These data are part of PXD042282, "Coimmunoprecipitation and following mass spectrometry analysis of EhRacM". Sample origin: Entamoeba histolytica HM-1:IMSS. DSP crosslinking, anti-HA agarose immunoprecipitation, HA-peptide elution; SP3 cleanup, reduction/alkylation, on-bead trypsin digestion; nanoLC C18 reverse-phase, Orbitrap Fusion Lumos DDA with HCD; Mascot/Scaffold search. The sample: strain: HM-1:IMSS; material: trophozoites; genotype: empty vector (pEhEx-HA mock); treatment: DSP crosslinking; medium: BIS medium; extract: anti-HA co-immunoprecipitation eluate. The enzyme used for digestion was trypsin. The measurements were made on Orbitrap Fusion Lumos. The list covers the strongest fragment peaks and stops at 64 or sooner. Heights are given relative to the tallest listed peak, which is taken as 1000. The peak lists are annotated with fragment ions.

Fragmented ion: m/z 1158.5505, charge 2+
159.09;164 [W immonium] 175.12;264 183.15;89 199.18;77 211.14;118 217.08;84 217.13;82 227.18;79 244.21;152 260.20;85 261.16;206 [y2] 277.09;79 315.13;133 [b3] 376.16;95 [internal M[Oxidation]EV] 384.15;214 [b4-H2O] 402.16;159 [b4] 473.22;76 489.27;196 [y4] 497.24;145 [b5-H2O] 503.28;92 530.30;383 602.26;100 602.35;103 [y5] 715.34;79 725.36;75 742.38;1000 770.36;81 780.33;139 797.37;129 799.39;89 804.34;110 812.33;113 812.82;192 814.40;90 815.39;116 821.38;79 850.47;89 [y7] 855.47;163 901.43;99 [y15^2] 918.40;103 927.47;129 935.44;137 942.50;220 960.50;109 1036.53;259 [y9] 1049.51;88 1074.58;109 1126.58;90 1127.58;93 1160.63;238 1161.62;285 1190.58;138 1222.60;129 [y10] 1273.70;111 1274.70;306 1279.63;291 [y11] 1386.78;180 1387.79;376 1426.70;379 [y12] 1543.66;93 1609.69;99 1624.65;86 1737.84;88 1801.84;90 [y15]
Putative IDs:
1) DAQSIM[Oxidation]EVFGWGETFLDINK, 0.99
Precursor mass error: +3.6 ppm
Explained intensity: 27%
Bonds covered: 11 of 19
Protein match: 18S rRNA aminocarboxypropyltransferase (EHI_100490, C4M0T7)
Organism: Entamoeba histolytica
Measured neutral mass: 2315.086 Da
Order not shown by the fragments: D1-Q3, M6-V8, G12-E13, T14-F15, D17-I18, N19-K20
Probable co-eluting peptide: LLSEEQNIIISLTNEINELK [z=2] - b2 227.18, y2 260.20, y4 503.28, b7 814.40, b8 927.47, y8 960.50, y11 1273.70, y12 1386.78